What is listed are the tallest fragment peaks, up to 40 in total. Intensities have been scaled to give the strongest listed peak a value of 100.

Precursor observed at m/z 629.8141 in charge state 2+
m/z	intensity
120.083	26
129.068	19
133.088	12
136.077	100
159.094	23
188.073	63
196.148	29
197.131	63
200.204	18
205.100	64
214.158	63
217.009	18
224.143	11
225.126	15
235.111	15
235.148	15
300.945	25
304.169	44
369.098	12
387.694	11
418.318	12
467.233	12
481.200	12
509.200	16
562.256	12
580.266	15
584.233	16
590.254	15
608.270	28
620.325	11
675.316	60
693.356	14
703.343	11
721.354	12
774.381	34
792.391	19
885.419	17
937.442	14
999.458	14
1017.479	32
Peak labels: [(205.100, "y1"), (304.169, "y2"), (467.233, "y3"), (1017.479, "y9"), (509.200, "b5"), (608.270, "b6"), (721.354, "b7"), (792.391, "b8"), (885.419, "y7-H2O"), (999.458, "y9-H2O"), (224.143, "b2-H2O"), (225.126, "b2-NH3"), (590.254, "b6-H2O"), (703.343, "b7-H2O"), (774.381, "b8-H2O"), (937.442, "b9-H2O"), (214.158, "a2"), (693.356, "a7"), (235.111, "int. AY"), (136.077, "imm(Y)"), (159.094, "imm(W)")]
Candidates, best first:
1) QIGGEVLAYVW with an aluminium ion in place of three protons (+23.958 Da) (unlocalised)	90%
Protein: Small ribosomal subunit protein uS8 (rpsH, A0A9Q3SWF9); Residues: 122-132; Organism: Leuconostoc gasicomitatum

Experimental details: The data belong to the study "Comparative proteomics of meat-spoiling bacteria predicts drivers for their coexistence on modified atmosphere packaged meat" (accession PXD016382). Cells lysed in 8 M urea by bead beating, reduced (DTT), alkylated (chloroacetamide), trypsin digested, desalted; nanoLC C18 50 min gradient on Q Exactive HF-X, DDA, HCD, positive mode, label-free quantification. The sample: material: bacterial cells; medium: meat simulation medium; time: exponential growth phase. Cleavage enzyme: trypsin. For these measurements the instrument was Q Exactive HF-X and fragmentation was done by HCD.